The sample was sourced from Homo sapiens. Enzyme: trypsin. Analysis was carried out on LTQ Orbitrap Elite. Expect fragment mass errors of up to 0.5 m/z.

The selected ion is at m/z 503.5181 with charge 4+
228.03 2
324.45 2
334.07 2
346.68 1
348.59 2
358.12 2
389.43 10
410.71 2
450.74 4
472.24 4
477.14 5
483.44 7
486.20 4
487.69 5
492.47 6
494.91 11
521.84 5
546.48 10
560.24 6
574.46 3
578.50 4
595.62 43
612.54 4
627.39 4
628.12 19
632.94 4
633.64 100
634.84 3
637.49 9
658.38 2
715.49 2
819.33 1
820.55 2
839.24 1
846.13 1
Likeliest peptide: INM(ox)AHLC(cam)IVGSHAVNGVAK(+4) (prob. 99%)
Modified residues: oxidation on M3, carbamidomethylation on C7 and a SILAC label on K19; Formula: C85H139[2H]4N27O25S2; Calculated monoisotopic mass: 2010.0441 Da; Share of listed intensity explained: 61%; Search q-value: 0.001; Protein's organism: Homo sapiens; Order not fixed by the main ion series: A4-H5, G10-V14, N15-K19
Peak annotations:
mz,ion
492.47,y5
472.24,y10^2+
521.84,y11^2+
578.50,y12^2+
658.38,y13^2+
477.14,y14^3+
546.48,y16^3+
595.62,y17^3+
633.64,y18^3+